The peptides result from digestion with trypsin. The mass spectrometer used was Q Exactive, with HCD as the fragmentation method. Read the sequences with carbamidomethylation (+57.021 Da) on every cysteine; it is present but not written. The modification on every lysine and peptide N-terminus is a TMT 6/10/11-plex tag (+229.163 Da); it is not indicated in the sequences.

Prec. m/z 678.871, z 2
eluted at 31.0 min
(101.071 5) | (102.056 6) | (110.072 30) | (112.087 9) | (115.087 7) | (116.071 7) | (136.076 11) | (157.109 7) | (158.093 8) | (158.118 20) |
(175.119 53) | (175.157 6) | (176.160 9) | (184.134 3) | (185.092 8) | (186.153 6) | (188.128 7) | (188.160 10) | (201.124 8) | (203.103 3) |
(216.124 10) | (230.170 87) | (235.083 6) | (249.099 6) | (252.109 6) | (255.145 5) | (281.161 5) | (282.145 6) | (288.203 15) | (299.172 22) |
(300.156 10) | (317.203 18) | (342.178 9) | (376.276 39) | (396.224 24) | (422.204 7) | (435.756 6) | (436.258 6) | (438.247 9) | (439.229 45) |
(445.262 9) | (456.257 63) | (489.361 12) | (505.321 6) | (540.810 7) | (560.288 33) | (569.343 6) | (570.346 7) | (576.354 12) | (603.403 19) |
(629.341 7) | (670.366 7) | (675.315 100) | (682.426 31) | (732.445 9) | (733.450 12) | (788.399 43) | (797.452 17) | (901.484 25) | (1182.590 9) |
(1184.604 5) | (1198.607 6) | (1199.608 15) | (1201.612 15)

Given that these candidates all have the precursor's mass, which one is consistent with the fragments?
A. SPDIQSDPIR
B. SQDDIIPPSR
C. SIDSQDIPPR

Option B, SQDDIIPPSR. For the b and y ions, the match counts are 3 for A, 11 for B and 3 for C.

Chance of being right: 0.99
Interpreted peaks: 101.07 = immonium Q, 112.09 = immonium R-NH3, 157.11 = y1-H2O, 158.09 = y1-NH3, 175.12 = y1, 185.09 = internal-PS, 230.17 = whole tag, 282.15 = internal-PPS, 317.20 = b1, 342.18 = y3-NH3, 438.25 = y4-H2O, 439.23 = y4-NH3, 445.26 = b2, 456.26 = y4, 560.29 = b3, 569.34 = y5, 675.32 = b4, 682.43 = y6, 788.40 = b5, 797.45 = y7, 901.48 = b6